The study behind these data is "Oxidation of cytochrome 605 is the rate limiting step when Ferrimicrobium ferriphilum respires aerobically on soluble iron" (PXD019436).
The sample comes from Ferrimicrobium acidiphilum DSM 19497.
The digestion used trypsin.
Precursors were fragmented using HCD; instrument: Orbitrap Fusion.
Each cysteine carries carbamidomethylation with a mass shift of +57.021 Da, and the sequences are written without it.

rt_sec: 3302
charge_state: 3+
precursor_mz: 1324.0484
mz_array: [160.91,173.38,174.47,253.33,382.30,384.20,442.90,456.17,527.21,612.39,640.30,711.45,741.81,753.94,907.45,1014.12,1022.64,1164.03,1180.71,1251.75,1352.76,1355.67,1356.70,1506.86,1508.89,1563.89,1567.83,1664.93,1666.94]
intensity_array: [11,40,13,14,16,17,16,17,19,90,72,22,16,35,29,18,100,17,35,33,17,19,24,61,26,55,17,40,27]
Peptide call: GDPADALPAVQQMLATTSNLVLVTGPGTASAPTIVPILNR
Estimated probability: 0.90
Precursor mass error: -0.3 ppm; Share of listed intensity explained: 66%; Backbone bonds with an ion: 12 of 39; From protein: Receptor family ligand binding region (FEAC_17160, A0A0D8FU55); Taxon: Ferrimicrobium acidiphilum; Measured neutral mass: 3969.123 Da
Fragment ions: 1022.64 [y9], 612.39 [y5], 640.30 [b7], 1506.86 [y15], 1563.89 [y16], 1664.93 [y17], 753.94 [y15 2+], 1180.71 [y11], 1251.75 [y12], 907.45 [b10], 711.45 [y6], 527.21 [b6], 456.17 [b5]